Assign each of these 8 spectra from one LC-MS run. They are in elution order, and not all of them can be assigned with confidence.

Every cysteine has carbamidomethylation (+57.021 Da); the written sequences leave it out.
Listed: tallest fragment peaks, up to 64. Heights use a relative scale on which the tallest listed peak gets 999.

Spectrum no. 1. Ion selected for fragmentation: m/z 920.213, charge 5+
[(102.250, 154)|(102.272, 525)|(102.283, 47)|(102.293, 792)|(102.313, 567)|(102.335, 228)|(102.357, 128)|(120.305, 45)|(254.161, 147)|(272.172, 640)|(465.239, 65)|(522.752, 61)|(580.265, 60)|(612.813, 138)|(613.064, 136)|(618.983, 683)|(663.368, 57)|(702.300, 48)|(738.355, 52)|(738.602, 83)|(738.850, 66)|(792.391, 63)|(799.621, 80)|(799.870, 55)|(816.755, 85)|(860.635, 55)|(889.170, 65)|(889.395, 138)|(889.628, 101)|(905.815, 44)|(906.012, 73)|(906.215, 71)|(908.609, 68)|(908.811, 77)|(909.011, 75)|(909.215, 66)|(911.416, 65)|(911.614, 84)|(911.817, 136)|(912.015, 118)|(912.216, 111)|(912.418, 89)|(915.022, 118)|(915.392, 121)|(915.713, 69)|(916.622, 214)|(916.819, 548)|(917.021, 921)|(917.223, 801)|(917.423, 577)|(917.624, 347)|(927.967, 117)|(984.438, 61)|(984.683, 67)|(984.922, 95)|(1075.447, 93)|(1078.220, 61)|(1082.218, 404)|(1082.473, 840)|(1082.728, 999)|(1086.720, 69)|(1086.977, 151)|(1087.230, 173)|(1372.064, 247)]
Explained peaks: 254.16: b2, 272.17: y2, 465.24: b8^2, 522.75: b9^2, 580.27: b10^2, 618.98: y15^3, 663.37: b6, 702.30: b12^2, 927.97: y15^2, 1372.06: b23^2
Top candidate: RPSHGKHEDDEDEDEEEDQPRPDHP[+15.9949]PQRPSRPEQQEPR (outside chance, 5%); alternatively RPSHGKHEDDEDEDEEEDQPRPDHPP[+15.9949]QRPSRPEQQEPR (outside chance, 5%); alternatively RPSHGKHEDDEDEDEEEDQPRPDHPPQRP[+15.9949]SRPEQQEPR (outside chance, 5%); alternatively RPSHGKHEDDEDEDEEEDQPRPDHPPQRPSRP[+15.9949]EQQEPR (outside chance, 5%)
The site of the modification is ambiguous.

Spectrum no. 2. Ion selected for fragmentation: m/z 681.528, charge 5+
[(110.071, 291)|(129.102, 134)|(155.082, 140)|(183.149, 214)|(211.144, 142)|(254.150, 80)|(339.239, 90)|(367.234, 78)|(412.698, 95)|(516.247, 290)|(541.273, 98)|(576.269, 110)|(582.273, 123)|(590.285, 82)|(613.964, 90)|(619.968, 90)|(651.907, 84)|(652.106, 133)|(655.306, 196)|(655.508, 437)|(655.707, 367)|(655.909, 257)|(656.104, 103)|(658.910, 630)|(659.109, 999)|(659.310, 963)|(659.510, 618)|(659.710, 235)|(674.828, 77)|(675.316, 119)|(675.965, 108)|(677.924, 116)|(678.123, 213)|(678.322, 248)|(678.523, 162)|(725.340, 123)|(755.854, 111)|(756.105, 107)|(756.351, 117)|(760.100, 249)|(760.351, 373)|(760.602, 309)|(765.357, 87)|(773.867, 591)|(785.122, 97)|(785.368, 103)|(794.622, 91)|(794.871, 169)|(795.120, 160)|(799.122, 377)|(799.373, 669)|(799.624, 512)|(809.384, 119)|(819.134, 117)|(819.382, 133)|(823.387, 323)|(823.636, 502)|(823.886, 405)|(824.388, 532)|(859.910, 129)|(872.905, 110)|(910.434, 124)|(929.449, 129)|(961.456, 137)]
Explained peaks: 110.07: imm(H), 129.10: y1-H2O, 183.15: a2, 211.14: b2, 254.15: internal PGV, 339.24: a4, 367.23: b4, 412.70: y7^2, 516.25: y14^3, 541.27: y4, 619.97: b19^3, 658.91: y32^5, 659.11: y32^5+i, 659.31: y32^5+2i, 659.51: y32^5+3i, 677.92: precursor-H2O^5, 678.12: precursor-NH3^5, 678.32: precursor-NH3^5+i, 678.52: precursor-NH3^5+2i, 725.34: y13^2, 765.36: y14-NH3^2, 773.87: y14^2, 809.38: y15^2, 824.39: y7, 859.91: y16^2, 910.43: y17^2, 929.45: b19^2, 961.46: y8
Top candidate: LPGVGGGNN[+0.9840]NKEHAHTTTAPTTATNHPADQHEK (outside chance, 25%); alternatively LPGVGGGN[+0.9840]NNKEHAHTTTAPTTATNHPADQHEK (outside chance, 25%); alternatively LPGVGGGNNN[+0.9840]KEHAHTTTAPTTATNHPADQHEK (outside chance, 25%)
The site of the modification is ambiguous.

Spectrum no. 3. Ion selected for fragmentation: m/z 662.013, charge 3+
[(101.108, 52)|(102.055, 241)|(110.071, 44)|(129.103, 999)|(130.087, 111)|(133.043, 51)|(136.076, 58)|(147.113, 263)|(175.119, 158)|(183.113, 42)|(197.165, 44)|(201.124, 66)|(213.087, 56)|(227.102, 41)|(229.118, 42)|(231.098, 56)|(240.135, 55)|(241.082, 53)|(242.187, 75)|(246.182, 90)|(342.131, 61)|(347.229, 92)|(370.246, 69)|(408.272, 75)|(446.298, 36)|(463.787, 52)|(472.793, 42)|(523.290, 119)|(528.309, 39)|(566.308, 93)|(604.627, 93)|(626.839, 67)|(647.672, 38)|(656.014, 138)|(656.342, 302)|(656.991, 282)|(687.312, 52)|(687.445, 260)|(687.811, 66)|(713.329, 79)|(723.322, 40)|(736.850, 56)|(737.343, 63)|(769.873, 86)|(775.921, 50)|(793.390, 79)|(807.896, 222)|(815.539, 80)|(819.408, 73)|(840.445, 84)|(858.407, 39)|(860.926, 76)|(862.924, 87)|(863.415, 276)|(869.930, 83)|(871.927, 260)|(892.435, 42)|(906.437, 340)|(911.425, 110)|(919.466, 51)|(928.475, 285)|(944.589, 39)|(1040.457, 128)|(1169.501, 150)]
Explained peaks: 101.11: a1, 102.06: imm(E), 129.10: y1-H2O, 130.09: y1-NH3, 147.11: y1, 183.11: internal VT-H2O, 201.12: internal VT, 242.19: b2, 246.18: y2, 347.23: y3, 370.25: b3, 408.27: y8^2, 446.30: y4, 463.79: y9-H2O^2, 472.79: y9^2, 528.31: y10-H2O^2, 656.01: precursor-H2O^3, 656.34: precursor-NH3^3, 687.45: y7, 713.33: b13^2, 769.87: b14^2, 807.90: y15^2, 815.54: y8, 819.41: b15^2, 860.93: b16-H2O^2, 862.92: y16-H2O^2, 863.42: y16-NH3^2, 869.93: b16^2, 871.93: y16^2, 919.47: b17^2, 928.48: y17^2, 1040.46: b9, 1169.50: b10
Top candidate: KLQGEN[-17.0265]EEEEKGAIVTVK (favoured, 70%)

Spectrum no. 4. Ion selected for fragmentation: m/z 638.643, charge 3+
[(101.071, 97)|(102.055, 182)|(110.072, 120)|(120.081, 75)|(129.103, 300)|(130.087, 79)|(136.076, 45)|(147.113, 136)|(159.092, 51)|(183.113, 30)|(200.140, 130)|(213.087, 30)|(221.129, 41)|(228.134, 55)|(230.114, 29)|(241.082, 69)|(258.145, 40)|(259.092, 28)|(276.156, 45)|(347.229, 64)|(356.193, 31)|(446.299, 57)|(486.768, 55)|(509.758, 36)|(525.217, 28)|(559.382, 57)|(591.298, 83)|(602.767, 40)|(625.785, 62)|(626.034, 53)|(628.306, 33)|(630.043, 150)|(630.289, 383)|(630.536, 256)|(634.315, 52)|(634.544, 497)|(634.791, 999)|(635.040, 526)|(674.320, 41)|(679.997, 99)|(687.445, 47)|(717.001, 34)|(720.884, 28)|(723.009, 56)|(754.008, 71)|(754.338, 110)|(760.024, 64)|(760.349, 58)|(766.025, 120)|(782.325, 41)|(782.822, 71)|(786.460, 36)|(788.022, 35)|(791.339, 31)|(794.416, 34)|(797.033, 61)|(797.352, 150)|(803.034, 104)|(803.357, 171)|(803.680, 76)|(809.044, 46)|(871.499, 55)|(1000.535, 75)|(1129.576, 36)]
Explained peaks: 101.07: imm(Q), 102.06: imm(E), 129.10: y1-H2O, 130.09: y1-NH3, 147.11: y1, 200.14: a2, 228.13: b2, 347.23: y3, 356.19: b3, 446.30: y4, 559.38: y5, 687.45: y7, 871.50: y9, 1000.54: y10, 1129.58: y11
Top candidate: NLQGENEEEDS[-18.0106]GAIVTVK (outside chance, 20%); alternatively NLQGENEEED[-18.0106]SGAIVTVK (outside chance, 15%)
The site of the modification is ambiguous.

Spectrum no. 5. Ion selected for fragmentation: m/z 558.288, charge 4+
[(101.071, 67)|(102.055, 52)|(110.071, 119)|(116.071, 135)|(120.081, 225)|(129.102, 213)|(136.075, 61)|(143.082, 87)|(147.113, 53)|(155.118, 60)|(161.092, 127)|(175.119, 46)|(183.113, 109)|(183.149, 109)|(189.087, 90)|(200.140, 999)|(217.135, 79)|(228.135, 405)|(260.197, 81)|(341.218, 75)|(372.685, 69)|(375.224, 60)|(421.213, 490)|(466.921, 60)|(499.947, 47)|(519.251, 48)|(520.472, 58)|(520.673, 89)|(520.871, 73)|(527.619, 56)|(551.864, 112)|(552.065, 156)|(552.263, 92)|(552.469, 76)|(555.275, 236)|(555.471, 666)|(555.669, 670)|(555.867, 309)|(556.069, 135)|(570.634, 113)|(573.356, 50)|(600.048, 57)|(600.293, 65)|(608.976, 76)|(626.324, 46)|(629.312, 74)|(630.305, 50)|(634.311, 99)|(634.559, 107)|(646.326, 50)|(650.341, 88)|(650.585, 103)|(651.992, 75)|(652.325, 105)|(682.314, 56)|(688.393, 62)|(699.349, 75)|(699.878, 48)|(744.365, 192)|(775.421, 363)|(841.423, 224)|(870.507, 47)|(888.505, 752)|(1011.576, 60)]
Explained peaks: 101.07: a1, 102.06: imm(E), 120.08: imm(F), 175.12: y1, 200.14: a2, 228.14: b2, 372.69: y6^2, 421.21: y7^2, 519.25: y4, 682.31: b6-NH3, 699.35: b6, 744.37: y6, 841.42: y7
Top candidate: QVKN[+0.9840]NNPFSFLVPPQESQR (outside chance, 30%); alternatively QVKNNN[+0.9840]PFSFLVPPQESQR (outside chance, 25%); alternatively QVKNN[+0.9840]NPFSFLVPPQESQR (outside chance, 25%); alternatively Q[+0.9840]VKNNNPFSFLVPPQESQR (outside chance, 5%)
The site of the modification is ambiguous.

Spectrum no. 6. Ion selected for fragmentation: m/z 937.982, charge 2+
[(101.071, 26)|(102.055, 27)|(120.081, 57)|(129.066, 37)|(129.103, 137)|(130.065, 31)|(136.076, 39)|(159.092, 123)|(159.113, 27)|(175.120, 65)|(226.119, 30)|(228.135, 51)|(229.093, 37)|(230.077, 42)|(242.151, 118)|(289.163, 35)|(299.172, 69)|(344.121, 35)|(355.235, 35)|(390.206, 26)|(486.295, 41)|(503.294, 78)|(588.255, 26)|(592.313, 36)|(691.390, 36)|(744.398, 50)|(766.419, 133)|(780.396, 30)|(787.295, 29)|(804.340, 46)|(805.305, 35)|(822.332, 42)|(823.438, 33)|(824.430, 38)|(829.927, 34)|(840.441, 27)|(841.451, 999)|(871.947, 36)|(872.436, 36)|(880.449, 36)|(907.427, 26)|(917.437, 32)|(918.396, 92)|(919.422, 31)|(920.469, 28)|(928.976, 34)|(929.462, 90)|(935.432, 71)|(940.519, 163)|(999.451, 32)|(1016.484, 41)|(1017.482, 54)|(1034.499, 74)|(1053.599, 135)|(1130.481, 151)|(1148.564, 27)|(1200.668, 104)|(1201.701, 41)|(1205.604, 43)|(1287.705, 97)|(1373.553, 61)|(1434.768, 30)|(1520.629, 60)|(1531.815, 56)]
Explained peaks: 101.07: imm(Q), 102.06: imm(E), 120.08: imm(F), 175.12: y1, 229.09: internal NN, 230.08: b2, 344.12: b3, 390.21: y3, 592.31: internal PFSFL, 744.40: y6, 766.42: y13^2, 804.34: b7-H2O, 805.31: b7-NH3, 822.33: b7, 823.44: y14^2, 824.43: y7-NH3, 841.45: y7, 871.95: y15-NH3^2, 880.45: y15^2, 907.43: a8, 918.40: b8-NH3, 928.98: precursor-H2O^2, 929.46: precursor-NH3^2, 935.43: b8, 940.52: y8, 1016.48: b9-H2O, 1017.48: b9-NH3, 1034.50: b9, 1053.60: y9, 1200.67: y10, 1287.71: y11, 1434.77: y12, 1531.82: y13
Top candidate: N[+0.9840]NNPFSFLVPPKESQR (favoured, 65%); alternatively NN[+0.9840]NPFSFLVPPKESQR (outside chance, 30%)
The site of the modification is ambiguous.

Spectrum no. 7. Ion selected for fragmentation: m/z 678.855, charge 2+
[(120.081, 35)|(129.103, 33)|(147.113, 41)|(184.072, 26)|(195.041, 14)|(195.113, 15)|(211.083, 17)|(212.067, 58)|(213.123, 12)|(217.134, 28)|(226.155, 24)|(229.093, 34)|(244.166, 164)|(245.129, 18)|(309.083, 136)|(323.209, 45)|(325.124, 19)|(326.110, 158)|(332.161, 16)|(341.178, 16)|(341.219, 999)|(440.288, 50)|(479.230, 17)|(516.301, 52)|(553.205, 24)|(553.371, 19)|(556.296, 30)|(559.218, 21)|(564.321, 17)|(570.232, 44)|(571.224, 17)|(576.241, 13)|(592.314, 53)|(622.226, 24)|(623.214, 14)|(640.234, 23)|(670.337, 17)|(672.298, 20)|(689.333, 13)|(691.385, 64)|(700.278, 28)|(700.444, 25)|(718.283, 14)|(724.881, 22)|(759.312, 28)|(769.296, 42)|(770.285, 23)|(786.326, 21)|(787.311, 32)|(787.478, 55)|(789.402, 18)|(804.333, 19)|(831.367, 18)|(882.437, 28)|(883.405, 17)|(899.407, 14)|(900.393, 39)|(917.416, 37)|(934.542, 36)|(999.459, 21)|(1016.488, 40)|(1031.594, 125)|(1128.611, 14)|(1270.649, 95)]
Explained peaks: 120.08: imm(F), 129.10: y1-H2O, 147.11: y1, 195.11: internal PP, 211.08: b2-H2O, 212.07: b2-NH3, 217.13: internal PF-CO, 226.16: y2-H2O, 229.09: b2, 244.17: y2, 245.13: internal PF, 309.08: b3-NH3, 323.21: y3-H2O, 326.11: b3, 332.16: internal PFS, 341.22: y3, 440.29: y4, 479.23: internal PFSF, 516.30: y9^2, 553.21: b5-NH3, 553.37: y5, 556.30: y10-NH3^2, 570.23: b5, 592.31: internal PFSFL, 640.23: b6-NH3, 670.34: precursor-NH3^2, 691.39: internal PFSFLV, 700.44: y6, 786.33: b7-H2O, 787.31: b7-NH3, 787.48: y7, 804.33: b7, 899.41: b8-H2O, 900.39: b8-NH3, 917.42: b8, 934.54: y8, 999.46: b9-NH3, 1016.49: b9, 1031.59: y9, 1128.61: y10
Top candidate: NNN[-17.0265]PFSFLVPPK (uncertain, 60%); alternatively N[-17.0265]NNPFSFLVPPK (outside chance, 5%); alternatively NN[-17.0265]NPFSFLVPPK (outside chance, 5%)
The site of the modification is ambiguous.

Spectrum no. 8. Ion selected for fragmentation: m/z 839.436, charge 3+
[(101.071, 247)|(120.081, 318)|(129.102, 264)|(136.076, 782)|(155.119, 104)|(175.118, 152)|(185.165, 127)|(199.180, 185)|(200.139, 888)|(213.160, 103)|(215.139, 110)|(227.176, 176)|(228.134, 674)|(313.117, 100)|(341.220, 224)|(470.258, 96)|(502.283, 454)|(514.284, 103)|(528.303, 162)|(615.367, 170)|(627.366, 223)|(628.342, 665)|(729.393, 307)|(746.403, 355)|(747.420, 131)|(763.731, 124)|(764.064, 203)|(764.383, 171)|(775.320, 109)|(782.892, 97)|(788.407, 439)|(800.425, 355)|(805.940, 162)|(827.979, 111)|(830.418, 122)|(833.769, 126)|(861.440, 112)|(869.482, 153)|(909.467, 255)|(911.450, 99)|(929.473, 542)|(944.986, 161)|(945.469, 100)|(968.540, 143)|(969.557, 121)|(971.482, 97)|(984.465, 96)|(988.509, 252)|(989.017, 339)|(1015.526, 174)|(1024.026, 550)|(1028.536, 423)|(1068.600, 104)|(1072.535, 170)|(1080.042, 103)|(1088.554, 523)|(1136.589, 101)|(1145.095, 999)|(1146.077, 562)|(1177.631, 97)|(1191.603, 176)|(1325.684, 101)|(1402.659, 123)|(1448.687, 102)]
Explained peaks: 101.07: imm(Q), 136.08: imm(Y), 175.12: y1, 199.18: a2, 227.18: b2, 228.13: internal AVG, 528.30: b5, 627.37: b6, 628.34: y6, 729.39: y7, 800.43: y8, 833.77: precursor-NH3^3, 869.48: b9, 911.45: y9-H2O, 929.47: y9, 945.47: y18^2, 968.54: b10, 1028.54: y10, 1191.60: y11, 1325.68: b13
Top candidate: IITEAVGGQVVEQ[+0.9840]YVEATPVEAGR (favoured, 65%); alternatively IITEAVGGQVVEQYVEATPVEAGR isolated at M+1 (outside chance, 15%)

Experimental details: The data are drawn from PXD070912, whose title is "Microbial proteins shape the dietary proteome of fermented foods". Recorded for this sample: material: tempeh; extract: SDS lysate, S-Trap tryptic peptides. The proteins had been digested by trypsin. Mass spectrometer: Orbitrap Exploris 480. Fragmentation method: HCD.